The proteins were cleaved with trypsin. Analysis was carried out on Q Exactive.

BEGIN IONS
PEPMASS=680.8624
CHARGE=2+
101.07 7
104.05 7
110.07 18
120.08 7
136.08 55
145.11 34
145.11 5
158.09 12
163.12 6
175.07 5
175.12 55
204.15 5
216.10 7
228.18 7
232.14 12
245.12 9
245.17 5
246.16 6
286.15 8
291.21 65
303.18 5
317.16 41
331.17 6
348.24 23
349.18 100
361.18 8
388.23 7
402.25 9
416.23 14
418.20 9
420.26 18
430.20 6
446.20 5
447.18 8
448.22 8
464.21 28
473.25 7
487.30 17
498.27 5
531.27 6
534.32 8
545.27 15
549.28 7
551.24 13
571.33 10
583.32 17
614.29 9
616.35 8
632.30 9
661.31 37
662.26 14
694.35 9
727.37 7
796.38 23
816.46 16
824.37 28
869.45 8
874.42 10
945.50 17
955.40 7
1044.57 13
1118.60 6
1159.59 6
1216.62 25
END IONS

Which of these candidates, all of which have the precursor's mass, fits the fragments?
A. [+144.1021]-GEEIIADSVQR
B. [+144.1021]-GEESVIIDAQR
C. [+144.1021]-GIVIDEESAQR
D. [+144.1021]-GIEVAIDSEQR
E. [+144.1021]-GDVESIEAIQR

Option: E; peptide: [+144.1021]-GDVESIEAIQR. Number of matched b and y ions: 5 for A, 4 for B, 3 for C, 3 for D and 13 for E.

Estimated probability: 99%
Explained peaks: {"y1+": 175.12, "y2+": 303.18, "y4+": 487.30, "y5+": 616.35, "y7+": 816.46, "y8+": 945.50, "y9+": 1044.57, "y10+": 1159.59, "b2+": 317.16, "b3+": 416.23, "b4+": 545.27, "b5+": 632.30, "b7+": 874.42, "y1-NH3+": 158.09, "y2-NH3+": 286.15, "b5-H2O+": 614.29, "b6-H2O+": 727.37, "a3+": 388.23, "imm Q": 101.07, "intact tag": 145.11}